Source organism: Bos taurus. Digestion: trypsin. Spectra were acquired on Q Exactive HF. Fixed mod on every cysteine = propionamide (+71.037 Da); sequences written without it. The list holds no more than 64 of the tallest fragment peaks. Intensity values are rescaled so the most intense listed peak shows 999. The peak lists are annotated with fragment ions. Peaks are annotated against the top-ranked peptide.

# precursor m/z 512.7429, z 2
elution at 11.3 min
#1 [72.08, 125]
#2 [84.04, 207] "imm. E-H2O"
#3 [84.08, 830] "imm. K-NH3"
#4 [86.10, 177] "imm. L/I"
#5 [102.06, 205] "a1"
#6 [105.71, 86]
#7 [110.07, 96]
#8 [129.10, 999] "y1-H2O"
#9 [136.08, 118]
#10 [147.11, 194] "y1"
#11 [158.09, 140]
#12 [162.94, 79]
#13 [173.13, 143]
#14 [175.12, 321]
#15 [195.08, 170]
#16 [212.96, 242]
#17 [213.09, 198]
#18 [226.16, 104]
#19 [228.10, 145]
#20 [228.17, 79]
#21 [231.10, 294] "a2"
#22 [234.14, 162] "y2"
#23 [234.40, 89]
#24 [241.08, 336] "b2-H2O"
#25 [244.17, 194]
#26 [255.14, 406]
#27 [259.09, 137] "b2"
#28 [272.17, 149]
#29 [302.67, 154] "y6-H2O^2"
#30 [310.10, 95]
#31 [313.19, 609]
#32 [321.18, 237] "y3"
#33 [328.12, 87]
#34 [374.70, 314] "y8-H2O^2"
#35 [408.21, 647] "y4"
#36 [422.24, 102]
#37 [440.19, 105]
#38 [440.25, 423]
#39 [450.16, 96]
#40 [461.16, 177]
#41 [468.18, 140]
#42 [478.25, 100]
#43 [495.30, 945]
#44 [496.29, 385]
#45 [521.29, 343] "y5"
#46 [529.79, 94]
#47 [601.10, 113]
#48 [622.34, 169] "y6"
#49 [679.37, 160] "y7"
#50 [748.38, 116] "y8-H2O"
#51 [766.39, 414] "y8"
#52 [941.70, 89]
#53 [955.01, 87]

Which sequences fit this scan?
EESGTLSSSK
Est. probability: 0.99